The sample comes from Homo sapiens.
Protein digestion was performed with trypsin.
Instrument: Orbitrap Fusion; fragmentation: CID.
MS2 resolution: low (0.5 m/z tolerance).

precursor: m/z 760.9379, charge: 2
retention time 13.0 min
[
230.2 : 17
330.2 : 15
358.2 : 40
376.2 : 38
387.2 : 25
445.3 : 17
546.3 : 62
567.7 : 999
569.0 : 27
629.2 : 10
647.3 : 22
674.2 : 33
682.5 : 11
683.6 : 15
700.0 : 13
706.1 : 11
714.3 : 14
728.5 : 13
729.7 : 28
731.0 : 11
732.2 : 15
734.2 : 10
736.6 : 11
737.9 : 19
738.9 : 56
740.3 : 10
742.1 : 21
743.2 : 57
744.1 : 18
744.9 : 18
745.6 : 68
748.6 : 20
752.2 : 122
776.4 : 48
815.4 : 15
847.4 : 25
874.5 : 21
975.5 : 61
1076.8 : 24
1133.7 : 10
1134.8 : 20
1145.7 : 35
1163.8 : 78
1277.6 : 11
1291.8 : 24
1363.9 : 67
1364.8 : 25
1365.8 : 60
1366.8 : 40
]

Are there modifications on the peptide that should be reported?
Yes. What should be reported: a TMT 6/10/11-plex tag on the N-terminus, acetylation on K8 and a TMT 6/10/11-plex tag on K9.

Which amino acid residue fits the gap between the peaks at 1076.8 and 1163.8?
Delta = 87.0; match: serine (S) (residue mass 87.0).

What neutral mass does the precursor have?
Taking the proton mass 1.00728 off the m/z and then multiplying by 2 gives 1519.861 Da.

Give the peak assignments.
376.2: y1
674.2: y3
745.6: y4
874.5: y5
1076.8: y7
1163.8: y8
647.3: b4
776.4: b5
847.4: b6
752.2: p-H2O(2+)

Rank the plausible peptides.
[+229.1629]-QSTTEAQK[+42.0106]K[+229.1629]
Estimated confidence: high, 99%